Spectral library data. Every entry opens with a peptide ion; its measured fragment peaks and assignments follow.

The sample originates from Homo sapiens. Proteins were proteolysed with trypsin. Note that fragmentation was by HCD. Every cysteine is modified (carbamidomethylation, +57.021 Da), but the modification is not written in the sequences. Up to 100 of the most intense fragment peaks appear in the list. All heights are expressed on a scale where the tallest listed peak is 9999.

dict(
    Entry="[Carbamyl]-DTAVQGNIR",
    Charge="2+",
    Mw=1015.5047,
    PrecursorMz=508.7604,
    peak_list=[(110.072, 198), (129.066, 183), (129.103, 380), (130.087, 212), (131.045, 463, "a1"), (136.076, 226), (143.118, 508, "internal AV-CO"), (145.098, 725, "internal TA-CO"), (147.113, 351), (155.082, 233, "internal TA-H2O"), (158.093, 366, "y1-NH3"), (159.040, 911, "b1"), (171.077, 196), (171.114, 338, "internal AV"), (171.150, 6557), (173.093, 937, "internal TA"), (173.128, 280), (175.119, 2289, "y1"), (186.088, 143, "internal QG"), (187.108, 172), (189.087, 224), (196.145, 176), (197.129, 191), (198.051, 150), (199.072, 1240), (199.145, 1786), (201.124, 184), (211.108, 149), (214.082, 168), (214.156, 171), (215.103, 197), (216.062, 458), (217.082, 483), (228.135, 388, "internal VQ"), (231.061, 142), (232.093, 257, "a2"), (241.094, 350), (242.077, 4689, "b2-H2O"), (242.113, 708), (242.151, 141), (254.149, 278, "internal TAV-H2O"), (259.140, 168), (260.088, 3283, "b2"), (262.141, 264), (269.088, 233), (270.109, 1468), (271.176, 284, "y2-NH3"), (272.161, 169, "internal TAV"), (276.167, 213), (283.103, 241), (285.120, 1428), (285.156, 152, "internal VQG"), (288.121, 259), (288.204, 496, "y2"), (300.130, 241, "internal QGN"), (303.130, 383, "a3"), (303.177, 140), (313.115, 5078, "b3-H2O"), (314.171, 178), (330.177, 173), (331.125, 4118, "b3"), (341.182, 183), (347.204, 676), (360.103, 375), (368.194, 306), (369.178, 217), (384.187, 153), (385.220, 311, "y3-NH3"), (402.245, 368, "y3"), (413.215, 158, "internal QGNI"), (430.194, 403, "b4"), (442.242, 206, "y4-NH3"), (444.221, 354), (459.268, 5541, "y4"), (460.280, 1742), (473.188, 231), (491.259, 361), (545.303, 290), (553.280, 222), (569.317, 780), (570.301, 1693, "y5-NH3"), (587.327, 9999, "y5"), (590.327, 198), (628.345, 150), (651.358, 286), (667.344, 137), (669.371, 319, "y6-NH3"), (674.347, 161), (686.396, 7065, "y6"), (704.358, 1719), (740.405, 213, "y7-NH3"), (743.372, 175), (757.433, 2331, "y7"), (758.451, 681), (775.396, 478), (801.379, 359), (802.362, 198), (819.386, 8734), (858.484, 502, "y8"), (918.455, 1711)]
)
Confidence: near certain, 99%